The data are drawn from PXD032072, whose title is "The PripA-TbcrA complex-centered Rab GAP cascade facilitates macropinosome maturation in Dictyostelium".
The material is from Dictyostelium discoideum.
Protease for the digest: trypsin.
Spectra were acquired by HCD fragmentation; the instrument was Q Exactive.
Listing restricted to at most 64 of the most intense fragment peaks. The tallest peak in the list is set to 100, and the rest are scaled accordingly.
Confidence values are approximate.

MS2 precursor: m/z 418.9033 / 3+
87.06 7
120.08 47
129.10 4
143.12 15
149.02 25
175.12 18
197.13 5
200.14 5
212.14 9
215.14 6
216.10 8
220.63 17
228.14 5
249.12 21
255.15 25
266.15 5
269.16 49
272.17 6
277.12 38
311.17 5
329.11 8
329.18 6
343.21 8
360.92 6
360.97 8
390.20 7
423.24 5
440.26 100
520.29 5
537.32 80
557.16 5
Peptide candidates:
1. FELTNIPPAPR	99%
Mods: none
Calculated mass: 1253.6768 Da
Precursor error: +9.0 ppm
Bonds covered: 7 of 10
Taxon: Dictyostelium discoideum
Observed mass: 1253.688 Da
Order not fixed by the main ion series: F1-E2, T4-I6
Interpreted peaks:
87.06 imm N
120.08 imm F
175.12 y1
197.13 LT-H2O internal
200.14 NI-CO internal
215.14 LT internal
216.10 TN internal
220.63 y4(2+)
228.14 NI internal
249.12 a2
255.15 y2-NH3
266.15 PPA internal
269.16 y5(2+)
272.17 y2
277.12 b2
311.17 LTN-H2O internal
329.18 LTN internal
343.21 y3
390.20 b3
423.24 y4-NH3
440.26 y4
520.29 y5-NH3
537.32 y5